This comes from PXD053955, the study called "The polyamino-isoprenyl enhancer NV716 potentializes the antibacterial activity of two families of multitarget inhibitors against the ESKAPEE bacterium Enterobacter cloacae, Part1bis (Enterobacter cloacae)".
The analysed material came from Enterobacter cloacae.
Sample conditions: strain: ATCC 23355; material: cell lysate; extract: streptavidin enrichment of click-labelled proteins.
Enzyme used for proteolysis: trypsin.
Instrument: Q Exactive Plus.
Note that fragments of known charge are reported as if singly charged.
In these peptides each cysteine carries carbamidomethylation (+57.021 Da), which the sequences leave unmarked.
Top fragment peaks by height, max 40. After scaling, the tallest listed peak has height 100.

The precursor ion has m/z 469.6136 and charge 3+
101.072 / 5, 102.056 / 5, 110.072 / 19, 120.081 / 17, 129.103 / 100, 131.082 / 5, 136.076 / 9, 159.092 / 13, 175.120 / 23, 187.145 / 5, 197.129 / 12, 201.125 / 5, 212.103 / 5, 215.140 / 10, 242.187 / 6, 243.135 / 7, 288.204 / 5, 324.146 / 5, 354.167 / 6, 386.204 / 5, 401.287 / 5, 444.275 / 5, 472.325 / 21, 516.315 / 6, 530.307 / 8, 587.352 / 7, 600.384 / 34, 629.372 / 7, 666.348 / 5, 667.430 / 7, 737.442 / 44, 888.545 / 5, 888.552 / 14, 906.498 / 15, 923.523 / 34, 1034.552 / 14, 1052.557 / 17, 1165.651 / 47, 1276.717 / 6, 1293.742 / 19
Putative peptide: LKLEWHQALLR 0.99
Monoisotopic mass: 1405.8194 Da; Error: -0.3 ppm; Share of listed intensity explained: 60%; Bonds covered: 10 of 10
Ion assignments:
- 175.120: y1
- 288.204: y2
- 401.287: y3
- 472.325: y4
- 600.384: y5
- 737.442: y6
- 923.523: y7
- 1052.557: y8
- 1165.651: y9
- 1293.742: y10
- 242.187: b2
- 906.498: y7-NH3
- 1034.552: y8-H2O
- 1276.717: y10-NH3
- 215.140: internal LE-CO
- 243.135: internal LE
- 324.146: internal WH
- 101.072: imm Q
- 102.056: imm E
- 110.072: imm H
- 159.092: imm W